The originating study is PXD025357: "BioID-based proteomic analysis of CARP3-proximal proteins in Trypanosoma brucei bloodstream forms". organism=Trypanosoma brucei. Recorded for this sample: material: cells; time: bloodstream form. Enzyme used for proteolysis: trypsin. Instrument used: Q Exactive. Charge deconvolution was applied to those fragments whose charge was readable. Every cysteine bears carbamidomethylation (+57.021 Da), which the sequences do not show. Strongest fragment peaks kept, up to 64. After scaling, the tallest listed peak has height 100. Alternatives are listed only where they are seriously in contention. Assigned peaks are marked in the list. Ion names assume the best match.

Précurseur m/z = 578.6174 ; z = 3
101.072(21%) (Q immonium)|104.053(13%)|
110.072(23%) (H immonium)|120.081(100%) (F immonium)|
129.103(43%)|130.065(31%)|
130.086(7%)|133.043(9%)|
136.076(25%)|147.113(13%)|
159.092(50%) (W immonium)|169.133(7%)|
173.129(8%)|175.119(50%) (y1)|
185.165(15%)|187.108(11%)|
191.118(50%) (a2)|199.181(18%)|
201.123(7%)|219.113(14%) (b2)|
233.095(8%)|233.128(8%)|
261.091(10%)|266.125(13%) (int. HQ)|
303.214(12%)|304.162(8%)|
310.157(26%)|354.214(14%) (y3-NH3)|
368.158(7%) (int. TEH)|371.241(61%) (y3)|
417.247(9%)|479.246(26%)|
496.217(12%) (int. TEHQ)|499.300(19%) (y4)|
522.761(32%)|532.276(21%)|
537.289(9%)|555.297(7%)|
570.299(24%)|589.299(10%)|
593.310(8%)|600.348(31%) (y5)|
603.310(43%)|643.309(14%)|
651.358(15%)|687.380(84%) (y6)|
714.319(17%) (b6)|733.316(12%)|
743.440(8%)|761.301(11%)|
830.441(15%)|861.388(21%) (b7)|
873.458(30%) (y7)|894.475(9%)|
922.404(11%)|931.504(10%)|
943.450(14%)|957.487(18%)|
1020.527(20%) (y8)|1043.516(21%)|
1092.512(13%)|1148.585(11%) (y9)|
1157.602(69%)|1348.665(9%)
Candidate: AFTEHQFWSTQPVR [0.99]
Modified residues: none; Elemental formula: C80H112N22O22; Intensity explained: 47%; Bonds covered: 9 of 13; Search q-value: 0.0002; Protein's organism: Trypanosoma brucei